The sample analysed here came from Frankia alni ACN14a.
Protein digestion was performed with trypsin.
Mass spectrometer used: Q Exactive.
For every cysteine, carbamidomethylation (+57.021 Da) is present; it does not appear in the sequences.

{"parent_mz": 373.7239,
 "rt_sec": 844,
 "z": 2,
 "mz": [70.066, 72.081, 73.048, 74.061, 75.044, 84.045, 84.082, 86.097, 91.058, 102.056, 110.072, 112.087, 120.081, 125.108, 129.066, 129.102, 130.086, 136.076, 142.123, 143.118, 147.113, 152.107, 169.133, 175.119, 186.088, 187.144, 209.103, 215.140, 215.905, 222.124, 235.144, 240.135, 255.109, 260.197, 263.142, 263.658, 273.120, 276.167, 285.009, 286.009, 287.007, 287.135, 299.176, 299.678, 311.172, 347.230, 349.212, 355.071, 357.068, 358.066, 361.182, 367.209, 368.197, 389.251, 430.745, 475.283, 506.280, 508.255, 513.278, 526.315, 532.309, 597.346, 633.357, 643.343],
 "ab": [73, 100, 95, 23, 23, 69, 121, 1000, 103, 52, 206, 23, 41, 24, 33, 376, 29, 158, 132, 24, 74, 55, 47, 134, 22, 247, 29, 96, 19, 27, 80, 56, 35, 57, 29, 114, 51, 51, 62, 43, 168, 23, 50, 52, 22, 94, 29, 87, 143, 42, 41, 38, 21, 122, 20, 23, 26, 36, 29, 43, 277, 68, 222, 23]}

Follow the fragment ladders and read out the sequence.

The precursor at m/z 373.7239, charge 2+, has a neutral mass of 745.433 Da.

From a start of water plus a proton (19.018), the y ions read from the C-terminal end:
y1 147.113: +128.095 = K
y2 260.197: +113.084 = L/I
y3 347.230: +87.033 = S
y4 475.283: +128.053 = Q
y5 532.309: +57.026 = G
y6 633.357: +101.048 = T
Delta mass, final y ion to intact peptide (MH+): 113.08 = L/I

Record: peptide LTGQSLK, matched; mass 745.433 Da, calculated. The steps do not tell L from I, so the letters chosen there are not shown by the ladders.

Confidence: confident
Peak identities:
147.11 → y1
260.20 → y2
347.23 → y3
475.28 → y4
532.31 → y5
633.36 → y6
215.14 → b2
129.10 → y1-H2O
130.09 → y1-NH3
187.14 → a2
255.11 → int(GQS-H2O)
273.12 → int(GQS)
287.14 → int(TGQ)
74.06 → Imm-T
84.05 → Imm-Q-NH3
84.08 → Imm-K-NH3
86.10 → Imm-L/I